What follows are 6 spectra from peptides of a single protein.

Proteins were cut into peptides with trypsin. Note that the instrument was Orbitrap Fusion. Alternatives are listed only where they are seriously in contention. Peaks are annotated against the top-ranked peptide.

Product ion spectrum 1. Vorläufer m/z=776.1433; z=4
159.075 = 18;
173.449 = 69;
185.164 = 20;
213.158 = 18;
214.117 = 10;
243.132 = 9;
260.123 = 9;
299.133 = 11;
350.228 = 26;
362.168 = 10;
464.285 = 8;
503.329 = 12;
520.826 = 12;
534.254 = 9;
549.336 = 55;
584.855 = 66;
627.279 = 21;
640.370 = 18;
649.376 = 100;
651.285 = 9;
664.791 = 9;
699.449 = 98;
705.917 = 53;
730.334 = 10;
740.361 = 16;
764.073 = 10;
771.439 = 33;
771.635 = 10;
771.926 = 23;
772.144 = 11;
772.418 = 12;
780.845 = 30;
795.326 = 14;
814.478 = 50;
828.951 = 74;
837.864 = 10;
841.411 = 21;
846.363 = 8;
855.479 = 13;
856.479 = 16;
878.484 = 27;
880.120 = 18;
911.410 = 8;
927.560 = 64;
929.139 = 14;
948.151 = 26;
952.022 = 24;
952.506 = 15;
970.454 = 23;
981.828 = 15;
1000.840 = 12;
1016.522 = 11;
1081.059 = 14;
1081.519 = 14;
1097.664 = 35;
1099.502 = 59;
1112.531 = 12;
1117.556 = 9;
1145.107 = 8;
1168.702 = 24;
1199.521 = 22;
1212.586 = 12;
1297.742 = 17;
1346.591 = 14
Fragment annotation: 503.33 y4; 699.45 y6; 350.23 y6^2; 814.48 y7; 927.56 y8; 464.29 y8^2; 520.83 y9^2; 1097.66 y10; 549.34 y10^2; 1168.70 y11; 584.86 y11^2; 1297.74 y12; 649.38 y12^2; 705.92 y13^2; 771.44 y14^2; 828.95 y15^2; 878.48 y16^2; 952.02 y17^2; 1081.06 y19^2; 1145.11 y20^2; 880.12 y23^3; 929.14 y24^3; 948.15 y25^3; 981.83 y26^3; 1000.84 y27^3; 159.08 b2; 260.12 b3; 1199.52 b11; 1346.59 b12; 780.85 b14^2; 846.36 b15^2; 640.37 y12-H2O^2; 299.13 b4-H2O; 795.33 b8-H2O; 664.79 b12-H2O^2; 771.64 parent-H2O^4; 243.13 internal IE; 362.17 internal FVD; 534.25 internal KEEF
Proposed sequence: TGTGFDAYKEEFVDMIEAGILDPVKVTR 99%

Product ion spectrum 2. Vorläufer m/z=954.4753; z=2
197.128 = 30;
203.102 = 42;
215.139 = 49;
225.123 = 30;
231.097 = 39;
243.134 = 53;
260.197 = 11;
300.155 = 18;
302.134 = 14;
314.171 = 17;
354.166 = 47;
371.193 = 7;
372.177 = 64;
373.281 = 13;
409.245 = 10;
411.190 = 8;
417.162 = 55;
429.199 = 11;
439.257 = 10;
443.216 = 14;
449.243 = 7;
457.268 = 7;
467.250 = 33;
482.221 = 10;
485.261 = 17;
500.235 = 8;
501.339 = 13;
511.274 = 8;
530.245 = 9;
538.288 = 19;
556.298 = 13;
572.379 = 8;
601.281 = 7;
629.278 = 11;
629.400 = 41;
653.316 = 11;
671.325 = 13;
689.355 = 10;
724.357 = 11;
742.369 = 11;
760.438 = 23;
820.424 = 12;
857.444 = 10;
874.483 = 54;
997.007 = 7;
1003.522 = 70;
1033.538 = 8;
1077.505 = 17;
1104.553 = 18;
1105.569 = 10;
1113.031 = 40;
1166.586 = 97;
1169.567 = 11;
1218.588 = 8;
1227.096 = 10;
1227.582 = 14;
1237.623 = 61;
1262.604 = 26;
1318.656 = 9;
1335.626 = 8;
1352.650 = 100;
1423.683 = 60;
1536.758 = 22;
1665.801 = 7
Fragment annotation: 260.20 y2; 373.28 y3; 501.34 y4; 572.38 y5; 629.40 y6; 760.44 y7; 874.48 y8; 1003.52 y9; 1166.59 y10; 1237.62 y11; 1352.65 y12; 1423.68 y13; 1536.76 y14; 1665.80 y15; 243.13 b2; 372.18 b3; 485.26 b4; 556.30 b5; 671.33 b6; 742.37 b7; 1335.63 y12-NH3; 225.12 b2-H2O; 354.17 b3-H2O; 467.25 b4-H2O; 538.29 b5-H2O; 653.32 b6-H2O; 724.36 b7-H2O; 215.14 a2; 457.27 a4; 300.16 internal LAD; 314.17 internal ELA; 371.19 internal LADA; 429.20 internal ELAD
Proposed sequence: EIELADAYENMGAQLIK 99%

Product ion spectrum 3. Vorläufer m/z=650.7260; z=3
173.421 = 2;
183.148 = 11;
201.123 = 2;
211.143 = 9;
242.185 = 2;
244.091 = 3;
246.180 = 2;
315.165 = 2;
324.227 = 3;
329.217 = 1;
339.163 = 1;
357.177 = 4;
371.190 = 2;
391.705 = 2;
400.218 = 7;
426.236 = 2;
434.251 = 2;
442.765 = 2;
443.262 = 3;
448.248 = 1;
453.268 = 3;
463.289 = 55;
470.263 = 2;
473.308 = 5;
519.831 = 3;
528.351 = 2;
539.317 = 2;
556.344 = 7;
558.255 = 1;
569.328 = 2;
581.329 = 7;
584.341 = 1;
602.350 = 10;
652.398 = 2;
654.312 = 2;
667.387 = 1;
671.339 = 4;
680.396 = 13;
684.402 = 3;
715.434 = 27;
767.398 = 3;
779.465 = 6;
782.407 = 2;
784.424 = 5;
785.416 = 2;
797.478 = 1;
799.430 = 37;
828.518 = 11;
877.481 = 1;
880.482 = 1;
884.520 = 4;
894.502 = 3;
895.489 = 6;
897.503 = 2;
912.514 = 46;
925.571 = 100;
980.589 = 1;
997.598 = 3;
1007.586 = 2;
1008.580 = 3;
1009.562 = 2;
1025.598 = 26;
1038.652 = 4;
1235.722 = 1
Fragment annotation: 246.18 y2; 473.31 y4; 602.35 y5; 715.43 y6; 828.52 y7; 925.57 y8; 463.29 y8^2; 1038.65 y9; 519.83 y9^2; 242.19 b2; 329.22 b3; 443.26 b4; 556.34 b5; 684.40 b6; 799.43 b7; 400.22 b7^2; 912.51 b8; 1025.60 b9; 584.34 y5-H2O; 426.24 b4-NH3; 539.32 b5-NH3; 782.41 b7-NH3; 391.71 b7-NH3^2; 894.50 b8-H2O; 895.49 b8-NH3; 448.25 b8-NH3^2; 1007.59 b9-H2O; 1008.58 b9-NH3; 528.35 a5; 884.52 a8; 997.60 a9; 183.15 internal LP-CO; 201.12 internal IS; 211.14 internal LP; 244.09 internal QD; 315.17 internal ISN; 324.23 internal LLP; 357.18 internal IQD; 371.19 internal LEQ; 453.27 internal PLLE; 470.26 internal IQDL; 581.33 internal PLLEQ; 680.40 internal PLLEQV
Proposed sequence: KISNIQDLLPLLEQVVK 99%

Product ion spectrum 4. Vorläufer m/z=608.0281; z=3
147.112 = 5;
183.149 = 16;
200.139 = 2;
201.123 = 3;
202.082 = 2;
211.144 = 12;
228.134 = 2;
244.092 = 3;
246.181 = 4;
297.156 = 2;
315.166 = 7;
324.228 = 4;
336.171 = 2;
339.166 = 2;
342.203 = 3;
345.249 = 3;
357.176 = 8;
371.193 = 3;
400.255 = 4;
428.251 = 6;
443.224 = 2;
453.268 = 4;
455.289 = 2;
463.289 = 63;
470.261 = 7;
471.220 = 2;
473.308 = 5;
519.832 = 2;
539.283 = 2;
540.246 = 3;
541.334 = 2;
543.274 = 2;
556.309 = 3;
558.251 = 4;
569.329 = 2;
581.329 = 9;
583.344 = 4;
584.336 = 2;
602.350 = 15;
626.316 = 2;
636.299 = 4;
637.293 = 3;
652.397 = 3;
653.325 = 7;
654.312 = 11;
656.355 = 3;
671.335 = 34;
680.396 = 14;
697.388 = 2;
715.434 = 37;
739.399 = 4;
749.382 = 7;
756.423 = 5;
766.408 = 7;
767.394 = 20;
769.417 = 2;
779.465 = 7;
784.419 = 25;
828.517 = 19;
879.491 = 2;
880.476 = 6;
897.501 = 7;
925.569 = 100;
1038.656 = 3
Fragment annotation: 147.11 y1; 246.18 y2; 345.25 y3; 473.31 y4; 602.35 y5; 715.43 y6; 828.52 y7; 925.57 y8; 463.29 y8^2; 1038.66 y9; 519.83 y9^2; 201.12 b2; 315.17 b3; 428.25 b4; 556.31 b5; 671.34 b6; 784.42 b7; 897.50 b8; 584.34 y5-H2O; 297.16 b3-H2O; 539.28 b5-NH3; 653.33 b6-H2O; 654.31 b6-NH3; 766.41 b7-H2O; 767.39 b7-NH3; 879.49 b8-H2O; 880.48 b8-NH3; 400.26 a4; 756.42 a7; 183.15 internal LP-CO; 200.14 internal NI-CO; 202.08 internal SN; 211.14 internal LP; 228.13 internal NI; 244.09 internal QD; 324.23 internal LLP; 342.20 internal DLL; 357.18 internal IQD; 371.19 internal LEQ; 443.22 internal SNIQ; 453.27 internal PLLE; 470.26 internal IQDL; 471.22 internal NIQD; 581.33 internal PLLEQ; 680.40 internal PLLEQV
Proposed sequence: ISNIQDLLPLLEQVVK 99%

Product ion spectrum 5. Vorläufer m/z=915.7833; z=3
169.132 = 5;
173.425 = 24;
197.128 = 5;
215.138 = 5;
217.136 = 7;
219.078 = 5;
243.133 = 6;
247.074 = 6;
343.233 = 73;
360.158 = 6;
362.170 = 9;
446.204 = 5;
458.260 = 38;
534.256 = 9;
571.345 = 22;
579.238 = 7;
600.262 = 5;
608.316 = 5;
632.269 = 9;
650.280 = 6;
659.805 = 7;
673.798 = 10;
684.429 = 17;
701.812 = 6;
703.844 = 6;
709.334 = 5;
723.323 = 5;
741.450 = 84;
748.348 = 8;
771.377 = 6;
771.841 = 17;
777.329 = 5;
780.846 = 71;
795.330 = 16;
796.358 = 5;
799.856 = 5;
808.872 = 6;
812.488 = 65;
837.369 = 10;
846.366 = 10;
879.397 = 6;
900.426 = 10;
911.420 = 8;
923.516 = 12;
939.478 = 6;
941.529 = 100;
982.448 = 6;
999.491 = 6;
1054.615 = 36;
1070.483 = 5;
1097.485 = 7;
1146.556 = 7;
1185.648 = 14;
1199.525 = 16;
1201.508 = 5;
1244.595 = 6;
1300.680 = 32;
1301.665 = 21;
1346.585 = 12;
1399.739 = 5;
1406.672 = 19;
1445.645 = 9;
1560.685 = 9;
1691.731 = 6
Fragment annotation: 343.23 y3; 458.26 y4; 571.35 y5; 684.43 y6; 741.45 y7; 812.49 y8; 941.53 y9; 1054.62 y10; 1185.65 y11; 1300.68 y12; 1399.74 y13; 579.24 b6; 650.28 b7; 1070.48 b10; 1199.53 b11; 600.26 b11^2; 1346.59 b12; 673.80 b12^2; 1445.65 b13; 1560.69 b14; 780.85 b14^2; 1691.73 b15; 846.37 b15^2; 923.52 y9-H2O; 446.20 b5-H2O; 632.27 b7-H2O; 795.33 b8-H2O; 771.84 b14-H2O^2; 837.37 b15-H2O^2; 169.13 internal PV-CO; 197.13 internal PV; 215.14 internal IE-CO; 219.08 internal DM-CO; 243.13 internal IE; 247.07 internal DM; 360.16 internal DMI; 362.17 internal FVD; 534.26 internal KEEF
Proposed sequence: TGTGFDAYKEEFVDMIEAGILDPVK 99%

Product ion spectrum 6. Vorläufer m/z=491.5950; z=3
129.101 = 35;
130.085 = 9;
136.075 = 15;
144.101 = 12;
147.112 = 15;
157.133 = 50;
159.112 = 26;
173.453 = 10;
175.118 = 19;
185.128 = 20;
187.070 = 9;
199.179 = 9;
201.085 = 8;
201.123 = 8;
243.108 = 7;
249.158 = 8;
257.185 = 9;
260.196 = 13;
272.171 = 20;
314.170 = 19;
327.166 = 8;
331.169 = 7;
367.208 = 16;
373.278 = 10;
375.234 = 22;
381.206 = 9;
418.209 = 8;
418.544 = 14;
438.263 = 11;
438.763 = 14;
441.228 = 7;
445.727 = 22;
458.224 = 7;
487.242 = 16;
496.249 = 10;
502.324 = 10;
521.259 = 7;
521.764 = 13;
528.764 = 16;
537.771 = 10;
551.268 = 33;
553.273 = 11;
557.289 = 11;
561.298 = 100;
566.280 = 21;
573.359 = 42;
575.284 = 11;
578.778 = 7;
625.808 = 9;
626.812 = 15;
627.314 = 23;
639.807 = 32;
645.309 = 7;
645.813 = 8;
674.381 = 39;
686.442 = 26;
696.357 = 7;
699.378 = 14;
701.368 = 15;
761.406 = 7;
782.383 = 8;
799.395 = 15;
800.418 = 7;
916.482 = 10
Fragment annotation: 175.12 y1; 375.23 y3; 561.30 y5; 674.38 y6; 916.48 y8; 701.37 y13^2; 185.13 b2; 314.17 b3; 458.22 b5; 557.29 b6; 799.40 b8; 157.13 a2
Proposed sequence: ALESGVNQLADTVR 99%

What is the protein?
Chaperonin GroEL (groL, A0A3E2VRF1, Enterocloster citroniae).

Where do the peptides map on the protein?
ALESGVNQLADTVR (14-27), EIELADAYENMGAQLIK (58-74), KISNIQDLLPLLEQVVK (224-240), ISNIQDLLPLLEQVVK (225-240), TGTGFDAYKEEFVDMIEAGILDPVK (473-497), TGTGFDAYKEEFVDMIEAGILDPVKVTR (473-500).

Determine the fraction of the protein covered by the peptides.
76/540 residues (14%).